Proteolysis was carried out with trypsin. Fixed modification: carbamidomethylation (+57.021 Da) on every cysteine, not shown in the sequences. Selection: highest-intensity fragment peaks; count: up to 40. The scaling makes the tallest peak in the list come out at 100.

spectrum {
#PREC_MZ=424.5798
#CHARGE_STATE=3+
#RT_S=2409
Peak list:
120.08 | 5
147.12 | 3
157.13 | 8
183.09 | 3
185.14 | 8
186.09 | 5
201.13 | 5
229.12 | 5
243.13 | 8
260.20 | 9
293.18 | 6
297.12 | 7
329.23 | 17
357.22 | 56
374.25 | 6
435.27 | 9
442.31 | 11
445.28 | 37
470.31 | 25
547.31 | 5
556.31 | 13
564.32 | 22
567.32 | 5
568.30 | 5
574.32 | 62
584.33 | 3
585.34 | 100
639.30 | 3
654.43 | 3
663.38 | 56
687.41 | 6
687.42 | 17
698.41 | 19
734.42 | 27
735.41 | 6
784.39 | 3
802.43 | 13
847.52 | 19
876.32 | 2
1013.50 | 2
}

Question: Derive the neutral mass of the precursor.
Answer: That works out to 1270.718 Da: (m/z − 1.00728) × 3.

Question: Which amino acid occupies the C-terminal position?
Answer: Lysine, K.

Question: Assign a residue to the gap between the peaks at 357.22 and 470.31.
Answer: The peaks are 113.09 apart, matching leucine or isoleucine (L/I) with residue mass 113.08.

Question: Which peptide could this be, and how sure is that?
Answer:
1) RSLLDLEANIK | near certain

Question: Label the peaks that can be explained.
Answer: 147.12 y1, 186.09 internal-AN, 243.13 internal-LE, 260.20 y2, 293.18 b5^2+, 329.23 a3, 357.22 b3, 374.25 y3, 442.31 a4, 445.28 y4, 470.31 b4, 556.31 y5-H2O, 567.32 b5-H2O, 568.30 b5-NH3, 574.32 y5, 585.34 b5, 687.41 y6, 698.41 b6, 802.43 y7

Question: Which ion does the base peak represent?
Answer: You are looking at b5 at m/z 585.34, which corresponds to the first 5 residues (RSLLD), charge 1+.

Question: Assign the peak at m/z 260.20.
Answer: m/z 260.20 represents y2, namely the last 2 residues (IK), charge 1+.

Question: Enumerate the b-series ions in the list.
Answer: b3, b4, b5 and b6.

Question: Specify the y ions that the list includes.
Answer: y1, y2, y3, y4, y5, y6 and y7.